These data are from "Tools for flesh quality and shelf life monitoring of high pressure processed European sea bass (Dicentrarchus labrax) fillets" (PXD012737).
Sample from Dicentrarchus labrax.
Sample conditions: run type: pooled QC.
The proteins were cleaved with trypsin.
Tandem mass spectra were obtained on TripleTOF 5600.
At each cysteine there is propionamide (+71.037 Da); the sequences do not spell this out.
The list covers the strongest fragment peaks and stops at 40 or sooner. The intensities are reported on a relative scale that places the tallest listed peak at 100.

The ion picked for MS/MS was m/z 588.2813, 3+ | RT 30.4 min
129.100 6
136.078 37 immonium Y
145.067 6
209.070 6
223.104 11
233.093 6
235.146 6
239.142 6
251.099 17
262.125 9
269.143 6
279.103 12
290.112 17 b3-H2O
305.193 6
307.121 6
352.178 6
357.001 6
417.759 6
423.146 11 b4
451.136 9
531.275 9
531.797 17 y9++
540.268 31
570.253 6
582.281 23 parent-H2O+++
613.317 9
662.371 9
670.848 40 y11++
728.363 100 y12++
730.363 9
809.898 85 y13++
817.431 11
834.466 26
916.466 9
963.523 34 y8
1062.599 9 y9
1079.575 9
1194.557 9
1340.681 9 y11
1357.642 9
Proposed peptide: GSYDDYVEGLRVFDK (probable, 90%)
PTMs: none; Formula: C79H115N19O27; Calculated mass: 1761.8210 Da; Precursor mass error: +0.6 ppm; Matched intensity: 59%; Cleavages seen: 5 of 14; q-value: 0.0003; Observed mass: 1761.822 Da